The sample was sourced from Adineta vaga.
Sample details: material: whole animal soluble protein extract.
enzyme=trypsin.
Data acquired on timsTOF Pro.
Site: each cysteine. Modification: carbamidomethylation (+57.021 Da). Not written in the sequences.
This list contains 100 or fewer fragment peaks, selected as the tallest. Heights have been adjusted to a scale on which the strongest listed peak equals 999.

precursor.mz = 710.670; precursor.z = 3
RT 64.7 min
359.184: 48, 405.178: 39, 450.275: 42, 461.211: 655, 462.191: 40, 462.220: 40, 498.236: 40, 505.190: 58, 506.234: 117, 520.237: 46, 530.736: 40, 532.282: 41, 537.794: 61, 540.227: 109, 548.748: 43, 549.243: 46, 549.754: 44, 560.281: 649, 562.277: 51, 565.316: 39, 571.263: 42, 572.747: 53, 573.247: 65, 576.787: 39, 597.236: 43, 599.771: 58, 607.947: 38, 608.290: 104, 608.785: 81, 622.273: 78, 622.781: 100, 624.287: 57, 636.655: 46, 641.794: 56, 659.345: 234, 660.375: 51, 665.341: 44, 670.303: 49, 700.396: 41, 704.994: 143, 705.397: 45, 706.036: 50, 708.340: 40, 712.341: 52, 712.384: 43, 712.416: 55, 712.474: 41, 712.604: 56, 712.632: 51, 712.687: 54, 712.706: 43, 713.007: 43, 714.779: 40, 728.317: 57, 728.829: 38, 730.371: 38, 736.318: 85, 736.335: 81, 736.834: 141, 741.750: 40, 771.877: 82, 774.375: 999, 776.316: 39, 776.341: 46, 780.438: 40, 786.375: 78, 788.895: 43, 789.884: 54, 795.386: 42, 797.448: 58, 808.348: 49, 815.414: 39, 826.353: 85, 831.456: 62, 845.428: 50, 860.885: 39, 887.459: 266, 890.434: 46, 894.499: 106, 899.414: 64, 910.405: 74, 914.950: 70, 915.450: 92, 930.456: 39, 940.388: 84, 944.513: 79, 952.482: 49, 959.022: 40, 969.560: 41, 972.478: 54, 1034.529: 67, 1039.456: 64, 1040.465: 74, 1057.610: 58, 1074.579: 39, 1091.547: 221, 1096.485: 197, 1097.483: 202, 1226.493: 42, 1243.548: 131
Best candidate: WNASHTQDVGFLDVVGNDR (99%)
Monoisotopic mass: 2128.9926 Da
Share of listed intensity explained: 55%
Bond coverage: 10 of 18
Observed mass: 2128.988 Da
Peaks accounted for: [(461.211, "y4"), (462.191, "b8-NH3 2+"), (520.237, "b9 2+"), (540.227, "b10-NH3 2+"), (548.748, "b10 2+"), (560.281, "y5"), (622.273, "b11 2+"), (659.345, "y6"), (670.303, "b12-NH3 2+"), (704.994, "prec-NH3 3+"), (708.340, "y13-H2O 2+"), (736.335, "b13 2+"), (736.834, "b13 2+ isotope"), (774.375, "y7"), (808.348, "b7-NH3"), (887.459, "y8"), (915.450, "y17 2+"), (940.388, "b8"), (972.478, "y18 2+"), (1034.529, "y9"), (1039.456, "b9"), (1040.465, "b9 isotope"), (1091.547, "y10"), (1096.485, "b10"), (1097.483, "b10 isotope"), (1243.548, "b11")]